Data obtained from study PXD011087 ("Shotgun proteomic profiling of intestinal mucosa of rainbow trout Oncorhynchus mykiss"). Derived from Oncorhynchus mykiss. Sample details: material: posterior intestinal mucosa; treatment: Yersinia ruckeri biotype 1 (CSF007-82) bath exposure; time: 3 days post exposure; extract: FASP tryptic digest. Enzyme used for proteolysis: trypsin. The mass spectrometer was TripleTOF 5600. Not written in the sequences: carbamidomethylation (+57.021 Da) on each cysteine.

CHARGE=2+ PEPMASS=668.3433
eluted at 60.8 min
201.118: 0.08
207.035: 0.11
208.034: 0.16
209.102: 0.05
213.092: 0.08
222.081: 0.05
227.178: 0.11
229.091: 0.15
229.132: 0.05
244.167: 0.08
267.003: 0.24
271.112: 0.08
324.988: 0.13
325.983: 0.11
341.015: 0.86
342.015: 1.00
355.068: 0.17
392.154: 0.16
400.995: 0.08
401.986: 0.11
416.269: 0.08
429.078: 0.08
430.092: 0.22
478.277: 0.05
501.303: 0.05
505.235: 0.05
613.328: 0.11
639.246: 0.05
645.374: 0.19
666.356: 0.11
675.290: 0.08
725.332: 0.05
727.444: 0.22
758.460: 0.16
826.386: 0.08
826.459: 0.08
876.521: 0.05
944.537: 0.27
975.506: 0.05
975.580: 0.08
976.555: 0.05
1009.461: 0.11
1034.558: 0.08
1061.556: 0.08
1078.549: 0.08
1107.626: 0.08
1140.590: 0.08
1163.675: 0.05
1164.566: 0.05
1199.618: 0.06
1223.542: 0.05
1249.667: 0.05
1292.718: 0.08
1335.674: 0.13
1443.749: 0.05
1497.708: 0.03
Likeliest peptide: NNYWLTQLQR [highly likely]
Calculated monoisotopic mass: 1334.6731 Da
Precursor mass error: -0.8 ppm
Share of listed intensity explained: 14%
Protein: Complex I assembly factor ACAD9, mitochondrial (acad9, A0A8C7VCN3)
Species: Oncorhynchus mykiss
Precursor neutral mass: 1334.672 Da
Order not shown by the fragments: T6-Q7, L8-R10
What each peak is: y7 (944.537) | y5 (645.374) | y6 (758.460) | b3 (392.154) | b2 (229.091) | y3 (416.269)